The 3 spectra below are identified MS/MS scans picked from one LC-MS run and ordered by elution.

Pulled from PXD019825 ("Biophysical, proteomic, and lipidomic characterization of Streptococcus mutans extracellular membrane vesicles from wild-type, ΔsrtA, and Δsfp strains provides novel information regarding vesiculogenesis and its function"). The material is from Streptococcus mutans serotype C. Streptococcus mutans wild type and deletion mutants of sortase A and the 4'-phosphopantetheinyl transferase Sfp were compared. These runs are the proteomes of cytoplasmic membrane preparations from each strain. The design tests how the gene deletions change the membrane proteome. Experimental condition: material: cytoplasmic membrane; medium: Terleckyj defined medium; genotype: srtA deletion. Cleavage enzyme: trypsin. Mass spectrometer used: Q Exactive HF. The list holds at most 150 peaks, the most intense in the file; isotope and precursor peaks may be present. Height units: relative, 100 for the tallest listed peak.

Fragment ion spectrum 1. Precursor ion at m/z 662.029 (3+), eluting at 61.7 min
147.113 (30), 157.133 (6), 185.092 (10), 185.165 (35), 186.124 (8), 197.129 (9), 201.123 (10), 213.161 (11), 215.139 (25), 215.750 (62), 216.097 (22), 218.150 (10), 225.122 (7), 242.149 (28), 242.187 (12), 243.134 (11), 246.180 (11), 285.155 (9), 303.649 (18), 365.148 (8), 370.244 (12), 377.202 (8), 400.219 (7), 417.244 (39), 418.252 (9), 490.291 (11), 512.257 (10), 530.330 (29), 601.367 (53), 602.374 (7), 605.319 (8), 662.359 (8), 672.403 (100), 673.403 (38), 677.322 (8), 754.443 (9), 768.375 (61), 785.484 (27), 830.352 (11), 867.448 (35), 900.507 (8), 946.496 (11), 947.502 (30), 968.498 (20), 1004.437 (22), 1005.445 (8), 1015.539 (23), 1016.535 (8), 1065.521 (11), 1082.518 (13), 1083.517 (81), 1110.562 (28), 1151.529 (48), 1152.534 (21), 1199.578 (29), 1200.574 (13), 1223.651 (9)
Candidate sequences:
- LKQPSSLSQDDIAALGNVK: confident
Fragment matches: y1 at 147.113; y2 at 246.180; y4 at 417.244; y5 at 530.330; y6 at 601.367; y7 at 672.403; y8 at 785.484; y9 at 900.507; y10 at 1015.539; b2 at 242.187; b3 at 370.244; b7 at 754.443; b11 at 1199.578; y4-17 at 400.219; internal ALG at 242.149; internal LGN at 285.155; y6 iso1 at 602.374; y7 iso1 at 673.403; y10 iso1 at 1016.535; b11 iso1 at 1200.574

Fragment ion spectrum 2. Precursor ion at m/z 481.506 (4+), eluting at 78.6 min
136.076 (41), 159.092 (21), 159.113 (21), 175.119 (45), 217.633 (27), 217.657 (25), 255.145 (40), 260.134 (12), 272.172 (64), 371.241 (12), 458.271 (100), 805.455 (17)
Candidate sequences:
- LGFGLSGNDEKFTVSVPR: fairly confident
Fragment matches: y1 at 175.119; y2 at 272.172; y3 at 371.241; y4 at 458.271; y7 at 805.455; y2-17 at 255.145

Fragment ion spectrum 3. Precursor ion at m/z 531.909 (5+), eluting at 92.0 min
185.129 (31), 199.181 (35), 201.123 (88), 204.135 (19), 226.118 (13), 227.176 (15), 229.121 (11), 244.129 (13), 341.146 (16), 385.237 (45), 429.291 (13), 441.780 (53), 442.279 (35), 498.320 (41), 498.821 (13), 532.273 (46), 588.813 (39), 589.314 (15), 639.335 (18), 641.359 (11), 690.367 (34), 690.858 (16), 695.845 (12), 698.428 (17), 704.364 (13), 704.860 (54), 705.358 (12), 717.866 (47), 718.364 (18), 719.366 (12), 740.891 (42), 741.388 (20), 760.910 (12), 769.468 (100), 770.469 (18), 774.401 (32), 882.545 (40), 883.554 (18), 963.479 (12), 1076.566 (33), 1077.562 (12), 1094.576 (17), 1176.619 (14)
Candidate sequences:
- DLDKITTGLHPDQLIILAARPAVGK: fairly confident
Fragment matches: y2 at 204.135; y7 at 698.428; y8 at 769.468; y8(2+) at 385.237; y9 at 882.545; y9(2+) at 441.780; y10(2+) at 498.320; b2 at 229.121; b10 at 1094.576; b13(2+) at 717.866; b14(2+) at 774.401; b10-18 at 1076.566; a2 at 201.123; internal LA at 185.129; internal LI-28 at 199.181; internal LI at 227.176; internal DK at 244.129; internal PDQ at 341.146; y9(2+) iso1 at 442.279; y10(2+) iso1 at 498.821; b13(2+) iso1 at 718.364; y8 iso1 at 770.469; y9 iso1 at 883.554; b10-18 iso1 at 1077.562